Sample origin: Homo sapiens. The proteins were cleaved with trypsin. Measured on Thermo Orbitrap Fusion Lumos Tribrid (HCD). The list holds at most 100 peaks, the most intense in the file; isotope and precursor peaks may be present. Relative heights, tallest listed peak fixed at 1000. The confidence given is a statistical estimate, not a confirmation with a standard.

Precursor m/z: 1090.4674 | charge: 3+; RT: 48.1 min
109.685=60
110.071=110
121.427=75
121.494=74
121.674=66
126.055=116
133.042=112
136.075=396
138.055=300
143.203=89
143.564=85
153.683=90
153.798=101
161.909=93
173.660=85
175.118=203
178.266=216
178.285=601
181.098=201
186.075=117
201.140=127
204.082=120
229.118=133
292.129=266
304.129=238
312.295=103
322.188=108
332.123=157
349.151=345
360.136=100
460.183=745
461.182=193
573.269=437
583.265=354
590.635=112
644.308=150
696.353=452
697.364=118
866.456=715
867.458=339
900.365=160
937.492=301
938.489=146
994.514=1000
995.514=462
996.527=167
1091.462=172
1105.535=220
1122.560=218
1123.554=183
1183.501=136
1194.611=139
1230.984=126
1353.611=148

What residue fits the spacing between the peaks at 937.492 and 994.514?
The interval measures 57.022 and matches glycine (G), residue mass 57.021.

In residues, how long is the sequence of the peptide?
A total of 29 residues.

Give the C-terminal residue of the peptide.
Arginine, written R.

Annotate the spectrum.
110.071 [imm(H)] | 133.042 [imm(C(cam))] | 136.075 [imm(Y)] | 175.118 [y1] | 229.118 [int(DI)] | 292.129 [int(YQ)] | 304.129 [a3] | 322.188 [y2] | 332.123 [b3] | 349.151 [int(GYQ)] | 360.136 [int(C[Carbamidomethyl]AQ)] | 460.183 [b4] | 461.182 [b4 13C] | 573.269 [b5] | 583.265 [y4] | 644.308 [b6] | 696.353 [y5] | 866.456 [y7] | 867.458 [y7 13C] | 937.492 [y8] | 938.489 [y8 13C] | 994.514 [y9] | 995.514 [y9 13C] | 1105.535 [y10-NH3] | 1122.560 [y10] | 1123.554 [y10 13C] | 1183.501 [b11] | 1230.984 [b23²⁺]

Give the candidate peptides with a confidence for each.
[Gln->pyro-Glu]-QGYQLAEDGHTC[Carbamidomethyl]TDIDEC[Carbamidomethyl]AQGAGILC[Carbamidomethyl]TFR
Match confidence: confident

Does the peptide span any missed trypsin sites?
Zero missed sites.

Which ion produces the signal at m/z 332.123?
Peak m/z 332.123 -> b3: the first 3 residues (QGY), charge 1+.

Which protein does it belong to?
Fibulin-2 (FBLN2, P98095), residues 969 to 997.